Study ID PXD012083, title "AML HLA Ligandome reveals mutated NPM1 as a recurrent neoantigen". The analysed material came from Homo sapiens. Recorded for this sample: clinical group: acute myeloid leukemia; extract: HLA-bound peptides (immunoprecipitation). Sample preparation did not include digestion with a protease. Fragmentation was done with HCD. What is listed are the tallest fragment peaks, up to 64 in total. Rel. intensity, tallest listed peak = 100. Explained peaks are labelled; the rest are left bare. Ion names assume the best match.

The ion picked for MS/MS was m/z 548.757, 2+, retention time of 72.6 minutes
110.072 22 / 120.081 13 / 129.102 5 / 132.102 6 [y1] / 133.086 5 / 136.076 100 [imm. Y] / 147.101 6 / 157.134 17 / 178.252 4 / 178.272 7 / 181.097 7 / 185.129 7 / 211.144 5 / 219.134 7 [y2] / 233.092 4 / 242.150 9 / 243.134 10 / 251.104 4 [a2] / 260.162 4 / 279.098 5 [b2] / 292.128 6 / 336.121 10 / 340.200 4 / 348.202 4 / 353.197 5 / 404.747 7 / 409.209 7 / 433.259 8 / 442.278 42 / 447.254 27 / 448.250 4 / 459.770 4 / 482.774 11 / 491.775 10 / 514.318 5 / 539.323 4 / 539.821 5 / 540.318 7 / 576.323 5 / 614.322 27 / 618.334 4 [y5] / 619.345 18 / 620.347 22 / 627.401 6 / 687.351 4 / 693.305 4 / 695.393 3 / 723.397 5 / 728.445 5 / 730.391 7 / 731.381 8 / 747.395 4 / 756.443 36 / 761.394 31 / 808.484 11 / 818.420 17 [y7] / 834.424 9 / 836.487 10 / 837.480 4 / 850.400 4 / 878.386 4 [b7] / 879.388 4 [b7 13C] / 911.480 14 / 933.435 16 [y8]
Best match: YDAERGWSL
Posterior probability: 95%
Other candidates: n/a
PTMs: none; Elemental formula: C49H69N13O16; Calculated mass: 1095.4985 Da; Explained intensity: 24%; Protein: 1-acylglycerol-3-phosphate O-acyltransferase PNPLA3 (PNPLA3, Q9NST1); Protein's organism: Homo sapiens; Precursor neutral mass: 1095.499 Da; Order not shown by the fragments: A3-E4, R5-W7